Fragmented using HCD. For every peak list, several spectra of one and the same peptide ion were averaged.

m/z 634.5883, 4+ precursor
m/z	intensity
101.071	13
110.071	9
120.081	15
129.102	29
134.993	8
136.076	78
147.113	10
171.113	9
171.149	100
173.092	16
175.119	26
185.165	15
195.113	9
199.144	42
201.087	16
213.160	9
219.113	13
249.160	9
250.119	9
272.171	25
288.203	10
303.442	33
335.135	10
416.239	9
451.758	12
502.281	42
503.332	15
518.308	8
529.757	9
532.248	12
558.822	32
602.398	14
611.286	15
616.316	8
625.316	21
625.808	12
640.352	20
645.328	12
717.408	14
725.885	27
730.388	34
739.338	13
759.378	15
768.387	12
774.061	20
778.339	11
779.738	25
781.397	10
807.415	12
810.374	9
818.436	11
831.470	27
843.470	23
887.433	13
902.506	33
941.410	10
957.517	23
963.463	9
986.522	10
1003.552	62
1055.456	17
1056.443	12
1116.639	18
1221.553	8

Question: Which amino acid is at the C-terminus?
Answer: Arginine (R)

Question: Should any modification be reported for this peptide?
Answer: None to report.

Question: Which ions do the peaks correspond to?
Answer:
* 101.07 = imm(Q)
* 136.08 = imm(Y)
* 171.15 = a2
* 173.09 = TA internal
* 175.12 = y1
* 199.14 = b2
* 288.20 = y2
* 335.14 = GNY internal
* 416.24 = y7++
* 451.76 = y8++
* 502.28 = y9++
* 503.33 = y4
* 518.31 = b4
* 532.25 = YRPD internal
* 558.82 = y10++
* 602.40 = y5
* 640.35 = y11++
* 725.89 = y13++
* 730.39 = b6
* 779.74 = y20+++
* 781.40 = y14-NH3++
* 831.47 = y7
* 843.47 = b7
* 902.51 = y8
* 957.52 = b8
* 986.52 = y9-NH3
* 1003.55 = y9
* 1116.64 = y10

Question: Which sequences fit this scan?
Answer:
#1 VVYRPDINQGNYLTANDVSKIR, probability 0.99

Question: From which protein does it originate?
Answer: Outer membrane protein assembly factor BamE (bamE, P0A937), residues 26 to 47.

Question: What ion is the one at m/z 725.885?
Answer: The peak at m/z 725.885 is y13++: the last 13 residues (GNYLTANDVSKIR), charge 2+.